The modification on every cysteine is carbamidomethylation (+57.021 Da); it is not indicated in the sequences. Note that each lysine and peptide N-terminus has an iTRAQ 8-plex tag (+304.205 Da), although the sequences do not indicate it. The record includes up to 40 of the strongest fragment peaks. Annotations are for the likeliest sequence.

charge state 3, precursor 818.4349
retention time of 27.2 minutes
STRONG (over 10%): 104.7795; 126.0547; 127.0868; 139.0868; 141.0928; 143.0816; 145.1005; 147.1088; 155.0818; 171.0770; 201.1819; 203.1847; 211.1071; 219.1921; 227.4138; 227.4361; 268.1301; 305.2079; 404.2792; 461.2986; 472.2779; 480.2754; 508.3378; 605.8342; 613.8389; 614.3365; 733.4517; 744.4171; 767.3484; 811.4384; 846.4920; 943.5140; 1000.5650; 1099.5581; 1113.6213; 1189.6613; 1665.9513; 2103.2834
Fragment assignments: P(ox)GP internal (268.1301); b1 (404.2792); b2 (461.2986); y7++ (472.2779); y2 (508.3378); y10++ (613.8389); y10++ isotope (614.3365); y5 (733.4517); b5 (744.4171); y6 (846.4920); y8 (1000.5650); b9 (1099.5581); y9 (1113.6213)
Leading candidate: VGP(ox)P(ox)GPSGNAGP(ox)P(ox)GPP(ox)GPAGK, fair, 65% / another sequence or form, speculative, 35%
Neutral mass: 2452.283 Da

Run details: The sample comes from Capra hircus. The sample: strain: Anhui white goat; material: ovary; itraq mix: prepubertal and pubertal ovaries. Digestion enzyme: trypsin. Source instrument: Q Exactive HF.